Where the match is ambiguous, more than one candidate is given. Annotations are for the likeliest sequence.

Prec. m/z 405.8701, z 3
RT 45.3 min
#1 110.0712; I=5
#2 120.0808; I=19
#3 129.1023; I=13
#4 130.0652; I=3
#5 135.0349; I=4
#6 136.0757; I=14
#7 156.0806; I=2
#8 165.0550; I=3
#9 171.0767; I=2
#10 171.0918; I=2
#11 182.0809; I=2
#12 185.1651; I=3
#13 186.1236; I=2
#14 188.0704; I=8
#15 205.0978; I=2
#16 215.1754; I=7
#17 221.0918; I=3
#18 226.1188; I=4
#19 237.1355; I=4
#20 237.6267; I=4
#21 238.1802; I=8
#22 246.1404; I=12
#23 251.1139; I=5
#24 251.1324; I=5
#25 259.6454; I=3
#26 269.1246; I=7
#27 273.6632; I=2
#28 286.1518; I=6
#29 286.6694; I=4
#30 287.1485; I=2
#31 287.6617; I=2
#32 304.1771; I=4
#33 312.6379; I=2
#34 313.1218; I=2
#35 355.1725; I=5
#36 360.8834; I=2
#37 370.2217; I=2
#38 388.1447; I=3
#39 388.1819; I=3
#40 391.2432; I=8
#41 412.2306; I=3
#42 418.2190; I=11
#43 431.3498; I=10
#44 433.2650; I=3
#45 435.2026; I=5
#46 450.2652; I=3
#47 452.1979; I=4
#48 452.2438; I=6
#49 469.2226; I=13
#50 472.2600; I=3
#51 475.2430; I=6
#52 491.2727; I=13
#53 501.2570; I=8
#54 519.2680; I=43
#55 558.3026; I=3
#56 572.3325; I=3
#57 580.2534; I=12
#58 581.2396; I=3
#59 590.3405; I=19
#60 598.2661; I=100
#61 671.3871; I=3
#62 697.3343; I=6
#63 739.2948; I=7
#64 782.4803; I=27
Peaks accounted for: 182.0809 y1, 313.1218 y2, 469.2226 y3, 598.2661 y4, 697.3343 y5, 304.1771 b2, 418.2190 b3, 519.2680 b4, 452.2438 b7++, 452.1979 y3-NH3, 580.2534 y4-H2O, 581.2396 y4-NH3, 287.1485 b2-NH3, 501.2570 b4-H2O, 251.1324 b4-H2O++, 491.2727 a4, 286.1518 ER internal, 120.0808 immonium F, 136.0757 immonium Y
Possible identities:
#1 FRNTVERMY - very high, 99%
Modified residues: none
Formula: C53H82N16O15S
Calculated monoisotopic mass: 1214.5866 Da
Mass error: +1.5 ppm
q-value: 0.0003
Observed mass: 1214.588 Da
Order not shown by the fragments: F1-R2

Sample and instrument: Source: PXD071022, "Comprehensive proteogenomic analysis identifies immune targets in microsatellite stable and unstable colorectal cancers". The biological source of the sample is Homo sapiens. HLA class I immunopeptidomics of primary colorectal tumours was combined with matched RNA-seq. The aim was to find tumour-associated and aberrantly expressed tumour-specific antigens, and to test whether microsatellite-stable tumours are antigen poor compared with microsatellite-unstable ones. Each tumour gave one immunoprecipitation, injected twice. The peptides under study were measured in the absence of a protease digestion step. Instrument = Orbitrap Ascend.